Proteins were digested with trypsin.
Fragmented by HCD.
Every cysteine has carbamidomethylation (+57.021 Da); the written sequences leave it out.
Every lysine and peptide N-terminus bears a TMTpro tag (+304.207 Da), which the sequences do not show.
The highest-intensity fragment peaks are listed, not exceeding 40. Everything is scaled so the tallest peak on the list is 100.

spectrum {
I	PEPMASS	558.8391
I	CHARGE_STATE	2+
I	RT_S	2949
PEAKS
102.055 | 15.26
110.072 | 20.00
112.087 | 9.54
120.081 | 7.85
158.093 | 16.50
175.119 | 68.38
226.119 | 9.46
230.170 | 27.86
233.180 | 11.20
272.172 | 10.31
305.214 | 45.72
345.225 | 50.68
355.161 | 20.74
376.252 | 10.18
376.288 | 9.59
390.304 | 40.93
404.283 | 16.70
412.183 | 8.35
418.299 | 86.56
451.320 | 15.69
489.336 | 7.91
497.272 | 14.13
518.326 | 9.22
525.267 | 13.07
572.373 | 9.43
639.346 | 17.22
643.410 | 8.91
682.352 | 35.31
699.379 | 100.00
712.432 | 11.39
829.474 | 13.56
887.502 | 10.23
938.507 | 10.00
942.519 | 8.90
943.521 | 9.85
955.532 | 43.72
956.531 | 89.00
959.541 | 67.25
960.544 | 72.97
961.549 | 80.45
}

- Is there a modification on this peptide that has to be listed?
  No, none to report.

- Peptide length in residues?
  It contains 8 residues.

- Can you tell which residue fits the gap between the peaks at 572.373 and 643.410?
  The peaks are 71.037 apart, matching alanine (A) with residue mass 71.037.

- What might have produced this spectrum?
  #1 IPGAEGLR - near certain

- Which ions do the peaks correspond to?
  {"699.38": "y7", "418.30": "b1", "175.12": "y1", "345.23": "y3", "305.21": "tag ion", "390.30": "a1", "682.35": "y7-NH3", "355.16": "internal PGAE", "158.09": "y1-NH3", "102.06": "Imm-E", "829.47": "b6", "525.27": "internal PGAEGL", "112.09": "Imm-R-NH3", "226.12": "internal PGA", "572.37": "b3", "643.41": "b4", "412.18": "internal PGAEG"}

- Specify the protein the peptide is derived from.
  E3 ubiquitin-protein ligase HERC2 (HERC2, O95714, Homo sapiens), residues 3632 to 3639.

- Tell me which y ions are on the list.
  y1, y3 and y7.

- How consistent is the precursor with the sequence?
  The expected m/z is 558.8385, making the error +1.2 ppm.